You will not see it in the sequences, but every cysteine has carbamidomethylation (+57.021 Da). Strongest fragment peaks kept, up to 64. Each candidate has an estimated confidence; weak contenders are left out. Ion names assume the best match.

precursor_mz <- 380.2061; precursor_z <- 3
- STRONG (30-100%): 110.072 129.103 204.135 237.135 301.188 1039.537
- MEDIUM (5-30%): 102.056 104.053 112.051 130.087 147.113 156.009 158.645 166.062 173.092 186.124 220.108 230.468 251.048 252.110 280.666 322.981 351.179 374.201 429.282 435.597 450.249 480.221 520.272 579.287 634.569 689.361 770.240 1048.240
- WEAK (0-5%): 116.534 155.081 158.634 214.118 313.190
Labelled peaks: 147.11 (y1 +K) | 204.14 (y2 +G) | 301.19 (y3 +P) | 429.28 (y4 +K) | 280.67 (y5^2 +M) | 689.36 (y6 +E) | 1039.54 (y9 +HNV) | 520.27 (y9^2) | 237.14 (b2 +VH) | 351.18 (b3 +N) | 450.25 (b4 +V) | 579.29 (b5 +E) | 129.10 (y1-18) | 130.09 (y1-17) | 186.12 (y2-18) | 374.20 (parent-18^3) | 155.08 (internal-PG) | 214.12 (internal-NV) | 252.11 (internal-HN) | 480.22 (internal-HNVE) | 102.06 (immonium E) | 104.05 (immonium M) | 110.07 (immonium H)
Peptide call: VHNVEMKPGK (very strong)
Calculated monoisotopic mass: 1137.5965 Da
Mass error: +0.0 ppm
Matched intensity: 80%
Bonds covered: 9 of 9
Species: Escherichia coli
Cleavage: one end was not made by the enzyme
Order not fixed by the main ion series: none

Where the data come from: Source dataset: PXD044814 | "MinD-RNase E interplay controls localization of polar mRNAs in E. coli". Material from Escherichia coli was analysed. The proteins had been digested by trypsin. The peptides were measured on Q Exactive Plus. These are deconvoluted peaks, so an ion of higher charge, the precursor included, can appear at its 1+ m/z.